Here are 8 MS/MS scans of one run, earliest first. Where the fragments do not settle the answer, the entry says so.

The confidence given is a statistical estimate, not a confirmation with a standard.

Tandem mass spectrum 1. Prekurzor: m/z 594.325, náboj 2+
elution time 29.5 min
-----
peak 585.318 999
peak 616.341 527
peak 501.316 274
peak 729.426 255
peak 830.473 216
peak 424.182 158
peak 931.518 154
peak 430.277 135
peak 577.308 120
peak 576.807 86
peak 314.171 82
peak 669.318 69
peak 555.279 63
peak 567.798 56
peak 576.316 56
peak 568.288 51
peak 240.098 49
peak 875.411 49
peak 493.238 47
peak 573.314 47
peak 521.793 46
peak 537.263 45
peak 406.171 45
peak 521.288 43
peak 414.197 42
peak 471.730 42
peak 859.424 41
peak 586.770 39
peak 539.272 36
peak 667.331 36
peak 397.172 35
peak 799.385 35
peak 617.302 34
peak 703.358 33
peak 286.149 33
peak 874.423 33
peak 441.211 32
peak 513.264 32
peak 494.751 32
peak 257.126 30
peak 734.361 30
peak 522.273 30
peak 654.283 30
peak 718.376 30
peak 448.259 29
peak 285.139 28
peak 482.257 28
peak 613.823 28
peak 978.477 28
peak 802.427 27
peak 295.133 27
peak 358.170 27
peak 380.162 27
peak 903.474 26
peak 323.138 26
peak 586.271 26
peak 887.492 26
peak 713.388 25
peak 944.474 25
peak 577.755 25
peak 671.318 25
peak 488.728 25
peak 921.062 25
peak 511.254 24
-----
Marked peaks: 430.277: y4, 501.316: y5, 616.341: y6, 729.426: y7, 830.473: y8, 931.518: y9, 257.126: b2, 358.170: b3, 521.288: y10-H2O(2+), 240.098: b2-NH3, 441.211: b4-H2O, 555.279: b5-NH3, 669.318: b6-H2O, 585.318: precursor-H2O(2+), 521.793: y10-H2O(2+) isotope
Potential peptides:
1. QQTTLDAGVVR [0.99]

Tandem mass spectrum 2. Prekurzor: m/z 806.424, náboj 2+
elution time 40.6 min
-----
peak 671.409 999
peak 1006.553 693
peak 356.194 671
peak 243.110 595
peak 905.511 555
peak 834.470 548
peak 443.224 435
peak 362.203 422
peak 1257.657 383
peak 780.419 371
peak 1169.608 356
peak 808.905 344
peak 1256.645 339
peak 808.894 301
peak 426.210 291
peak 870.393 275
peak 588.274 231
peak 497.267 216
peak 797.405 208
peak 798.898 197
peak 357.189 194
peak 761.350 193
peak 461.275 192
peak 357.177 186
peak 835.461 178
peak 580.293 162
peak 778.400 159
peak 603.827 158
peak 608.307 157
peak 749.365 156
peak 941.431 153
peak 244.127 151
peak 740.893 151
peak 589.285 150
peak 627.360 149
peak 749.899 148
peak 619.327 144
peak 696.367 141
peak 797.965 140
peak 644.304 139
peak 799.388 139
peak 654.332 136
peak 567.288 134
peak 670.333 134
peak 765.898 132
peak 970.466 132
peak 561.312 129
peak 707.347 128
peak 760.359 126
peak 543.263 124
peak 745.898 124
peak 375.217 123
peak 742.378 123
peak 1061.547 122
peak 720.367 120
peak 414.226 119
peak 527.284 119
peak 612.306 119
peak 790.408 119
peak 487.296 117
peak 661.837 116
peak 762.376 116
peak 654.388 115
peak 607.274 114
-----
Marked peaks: 362.203: y3, 461.275: y4, 671.409: y6, 834.470: y7, 905.511: y8, 1006.553: y9, 1169.608: y10, 1256.645: y11, 243.110: b2, 356.194: b3, 443.224: b4, 707.347: b6, 941.431: b8, 244.127: y2-NH3, 654.388: y6-NH3, 740.893: y13-NH3(2+), 588.274: b5-H2O, 760.359: b7-H2O, 761.350: b7-NH3, 797.405: precursor-H2O(2+), 1257.657: y11 isotope
Potential peptides:
1. NQLSYTAYPLVTNK [0.50]
2. NQISYTAYPLVTNK [0.50]

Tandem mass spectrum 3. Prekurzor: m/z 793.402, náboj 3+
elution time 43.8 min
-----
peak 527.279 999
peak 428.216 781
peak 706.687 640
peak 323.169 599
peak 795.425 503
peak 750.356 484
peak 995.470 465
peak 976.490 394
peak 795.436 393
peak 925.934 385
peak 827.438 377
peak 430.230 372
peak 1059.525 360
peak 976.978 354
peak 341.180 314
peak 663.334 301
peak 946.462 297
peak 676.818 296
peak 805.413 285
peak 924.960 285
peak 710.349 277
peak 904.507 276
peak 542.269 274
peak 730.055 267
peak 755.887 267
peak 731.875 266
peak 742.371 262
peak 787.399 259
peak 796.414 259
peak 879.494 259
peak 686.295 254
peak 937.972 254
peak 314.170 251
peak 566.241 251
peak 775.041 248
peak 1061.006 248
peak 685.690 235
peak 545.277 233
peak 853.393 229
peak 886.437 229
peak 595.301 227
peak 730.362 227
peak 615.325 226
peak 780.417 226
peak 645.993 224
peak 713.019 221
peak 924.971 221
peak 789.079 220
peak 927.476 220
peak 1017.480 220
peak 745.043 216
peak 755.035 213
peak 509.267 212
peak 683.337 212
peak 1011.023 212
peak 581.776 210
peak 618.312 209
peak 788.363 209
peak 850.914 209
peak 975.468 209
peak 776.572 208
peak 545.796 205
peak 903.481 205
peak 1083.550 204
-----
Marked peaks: 780.417: y6, 879.494: y7, 995.470: y16(2+), 1059.525: y17(2+), 706.687: y17(3+), 946.462: b8, 595.301: b10(2+), 676.818: b11(2+), 750.356: b12(2+), 787.399: precursor-H2O(3+)
Potential peptides:
1. FIKPDTEDKDYFVTYLQQK [0.90]

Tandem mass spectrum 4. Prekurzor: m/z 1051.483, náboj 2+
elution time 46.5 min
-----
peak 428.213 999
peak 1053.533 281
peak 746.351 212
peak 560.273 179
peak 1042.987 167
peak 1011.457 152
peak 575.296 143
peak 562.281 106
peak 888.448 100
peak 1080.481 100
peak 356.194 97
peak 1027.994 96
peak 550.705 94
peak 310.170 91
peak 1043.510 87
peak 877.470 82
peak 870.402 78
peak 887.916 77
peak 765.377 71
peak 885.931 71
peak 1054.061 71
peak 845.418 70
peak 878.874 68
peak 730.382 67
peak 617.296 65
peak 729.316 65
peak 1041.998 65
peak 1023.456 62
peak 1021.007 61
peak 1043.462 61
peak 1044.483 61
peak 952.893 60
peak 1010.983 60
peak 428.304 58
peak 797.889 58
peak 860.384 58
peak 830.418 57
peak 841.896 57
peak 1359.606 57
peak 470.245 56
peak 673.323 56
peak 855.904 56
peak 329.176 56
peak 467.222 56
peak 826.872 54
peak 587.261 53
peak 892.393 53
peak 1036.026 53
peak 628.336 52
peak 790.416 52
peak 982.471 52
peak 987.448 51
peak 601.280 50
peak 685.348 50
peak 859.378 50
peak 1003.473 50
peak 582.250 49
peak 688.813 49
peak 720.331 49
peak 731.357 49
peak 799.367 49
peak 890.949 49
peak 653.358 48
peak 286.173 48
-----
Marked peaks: 560.273: y4, 730.382: y6, 845.418: y7, 987.448: y17(2+), 356.194: b5, 746.351: b8, 860.384: b9, 1023.456: b10, 467.222: b6-H2O, 582.250: b7-NH3, 729.316: b8-NH3
Potential peptides:
1. GAGAVENFNYYADGISYYK [0.90]

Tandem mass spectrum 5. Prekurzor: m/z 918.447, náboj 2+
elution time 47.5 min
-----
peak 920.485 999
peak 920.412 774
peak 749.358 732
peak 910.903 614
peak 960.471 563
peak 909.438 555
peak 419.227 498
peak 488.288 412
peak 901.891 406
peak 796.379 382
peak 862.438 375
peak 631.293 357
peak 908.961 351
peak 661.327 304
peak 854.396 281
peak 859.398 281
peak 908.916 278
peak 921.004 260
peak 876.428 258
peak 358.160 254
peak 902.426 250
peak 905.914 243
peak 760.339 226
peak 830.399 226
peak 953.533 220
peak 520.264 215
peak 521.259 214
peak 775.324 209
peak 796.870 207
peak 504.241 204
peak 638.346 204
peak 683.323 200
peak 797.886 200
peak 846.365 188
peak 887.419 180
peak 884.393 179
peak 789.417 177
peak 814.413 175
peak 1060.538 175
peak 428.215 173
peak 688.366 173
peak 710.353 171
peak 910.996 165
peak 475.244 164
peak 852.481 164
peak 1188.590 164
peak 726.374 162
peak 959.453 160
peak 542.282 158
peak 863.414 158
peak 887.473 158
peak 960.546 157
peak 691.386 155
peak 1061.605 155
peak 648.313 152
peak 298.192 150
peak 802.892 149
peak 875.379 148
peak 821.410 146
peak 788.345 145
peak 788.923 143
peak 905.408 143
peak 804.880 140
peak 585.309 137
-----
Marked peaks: 661.327: y6, 960.471: y9, 1188.590: y11, 520.264: b4, 648.313: b5, 876.428: b7, 521.259: y10-H2O(2+), 631.293: b5-NH3, 760.339: b6-NH3, 859.398: b7-NH3, 909.438: precursor-H2O(2+)
Potential peptides:
1. QMFLQEVGLEESGVNR [0.90]

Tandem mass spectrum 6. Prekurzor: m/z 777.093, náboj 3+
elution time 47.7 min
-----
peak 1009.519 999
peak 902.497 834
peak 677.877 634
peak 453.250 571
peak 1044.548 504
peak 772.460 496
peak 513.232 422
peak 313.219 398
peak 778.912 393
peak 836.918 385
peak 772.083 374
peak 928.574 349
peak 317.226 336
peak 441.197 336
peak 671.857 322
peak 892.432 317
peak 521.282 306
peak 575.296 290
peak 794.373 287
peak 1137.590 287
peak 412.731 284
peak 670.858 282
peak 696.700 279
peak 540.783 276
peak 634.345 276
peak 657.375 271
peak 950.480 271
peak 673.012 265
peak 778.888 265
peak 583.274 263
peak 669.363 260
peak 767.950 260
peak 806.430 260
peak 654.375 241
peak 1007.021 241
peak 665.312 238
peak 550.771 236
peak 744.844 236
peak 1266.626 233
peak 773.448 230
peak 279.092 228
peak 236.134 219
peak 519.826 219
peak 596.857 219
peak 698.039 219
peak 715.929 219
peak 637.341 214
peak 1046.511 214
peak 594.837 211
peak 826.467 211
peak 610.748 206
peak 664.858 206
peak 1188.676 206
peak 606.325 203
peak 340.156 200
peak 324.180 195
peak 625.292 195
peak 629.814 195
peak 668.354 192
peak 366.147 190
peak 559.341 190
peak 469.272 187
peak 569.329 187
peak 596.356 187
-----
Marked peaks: 772.460: y7, 1044.548: y19(2+), 696.700: y19(3+), 313.219: b3, 412.731: b8(2+), 469.272: b9(2+), 836.918: b15(2+), 950.480: b17(2+), 1007.021: b18(2+), 806.430: b8-H2O, 892.432: b16-NH3(2+)
Potential peptides:
1. KIAPDVEALAEEYKDQVIIGK [0.90]

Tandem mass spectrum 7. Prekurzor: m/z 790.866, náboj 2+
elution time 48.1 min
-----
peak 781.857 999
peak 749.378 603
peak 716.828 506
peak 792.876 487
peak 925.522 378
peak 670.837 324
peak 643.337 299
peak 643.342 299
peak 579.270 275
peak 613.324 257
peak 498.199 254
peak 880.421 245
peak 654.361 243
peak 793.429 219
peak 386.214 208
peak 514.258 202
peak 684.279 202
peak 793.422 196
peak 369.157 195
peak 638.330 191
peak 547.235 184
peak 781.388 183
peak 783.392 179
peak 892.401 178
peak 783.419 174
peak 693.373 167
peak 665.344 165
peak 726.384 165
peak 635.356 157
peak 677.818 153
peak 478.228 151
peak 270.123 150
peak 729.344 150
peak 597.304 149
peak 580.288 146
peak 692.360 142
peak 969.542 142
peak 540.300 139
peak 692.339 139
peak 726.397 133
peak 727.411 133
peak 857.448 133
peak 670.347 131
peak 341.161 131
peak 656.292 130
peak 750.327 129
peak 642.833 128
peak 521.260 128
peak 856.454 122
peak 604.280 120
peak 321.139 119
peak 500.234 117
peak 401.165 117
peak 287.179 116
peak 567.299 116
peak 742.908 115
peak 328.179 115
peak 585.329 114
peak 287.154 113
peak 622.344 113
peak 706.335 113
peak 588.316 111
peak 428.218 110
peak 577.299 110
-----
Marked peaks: 478.228: y4, 579.270: y5, 692.360: y6, 749.378: y7, 880.421: y8, 369.157: b3-NH3, 498.199: b4-NH3, 684.279: b5-NH3, 287.154: a2, 781.857: precursor-H2O(2+)
Potential peptides:
1. QWAEWMGITTSDR [0.90]

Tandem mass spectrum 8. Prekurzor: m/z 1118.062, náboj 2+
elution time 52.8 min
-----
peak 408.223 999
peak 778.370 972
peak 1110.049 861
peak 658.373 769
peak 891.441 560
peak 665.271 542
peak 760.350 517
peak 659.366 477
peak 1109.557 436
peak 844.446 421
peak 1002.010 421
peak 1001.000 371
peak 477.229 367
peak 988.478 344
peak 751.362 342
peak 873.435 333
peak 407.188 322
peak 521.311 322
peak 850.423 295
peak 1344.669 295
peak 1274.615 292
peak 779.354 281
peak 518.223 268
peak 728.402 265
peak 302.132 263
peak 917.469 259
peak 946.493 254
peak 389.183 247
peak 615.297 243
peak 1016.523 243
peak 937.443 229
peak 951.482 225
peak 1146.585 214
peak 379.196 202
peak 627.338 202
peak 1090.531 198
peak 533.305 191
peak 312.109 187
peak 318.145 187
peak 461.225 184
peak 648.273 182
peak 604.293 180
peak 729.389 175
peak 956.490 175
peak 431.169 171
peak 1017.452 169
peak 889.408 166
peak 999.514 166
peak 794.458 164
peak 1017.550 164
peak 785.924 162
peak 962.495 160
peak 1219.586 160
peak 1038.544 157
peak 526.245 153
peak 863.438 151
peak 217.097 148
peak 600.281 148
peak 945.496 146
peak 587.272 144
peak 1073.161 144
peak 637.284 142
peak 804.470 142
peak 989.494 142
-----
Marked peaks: 408.223: y3, 521.311: y4, 658.373: y5, 844.446: y6, 945.496: y7, 1016.523: y8, 1344.669: y11, 729.389: y12(2+), 785.924: y13(2+), 1001.000: y17(2+), 407.188: b4, 665.271: b6, 778.370: b7, 891.441: b8, 962.495: b9, 1090.531: b10, 1219.586: b11, 999.514: y8-NH3, 217.097: b2-H2O, 318.145: b3-H2O, 389.183: b4-H2O, 518.223: b5-H2O, 760.350: b7-H2O, 873.435: b8-H2O, 379.196: a4, 637.284: a6, 1109.557: precursor-NH3(2+), 302.132: int(TAE), 1110.049: precursor-NH3(2+) isotope
Potential peptides:
1. YATAEELLAQEATWHIFNK [0.99]

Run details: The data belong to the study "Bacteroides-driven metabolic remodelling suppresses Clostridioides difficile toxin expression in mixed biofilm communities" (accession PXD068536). Species sampled: Phocaeicola dorei CL02T00C15. The study asks how Bacteroides species change Clostridioides difficile toxin expression in mixed biofilms. Proteomics compares Phocaeicola (Bacteroides) dorei biofilms grown alone with biofilms co-cultured with C. difficile, three biological replicates each. Recorded for this sample: strain: CL02T00C15; medium: SAB+ broth. Digestion enzyme: trypsin. Instrument of acquisition: timsTOF Pro.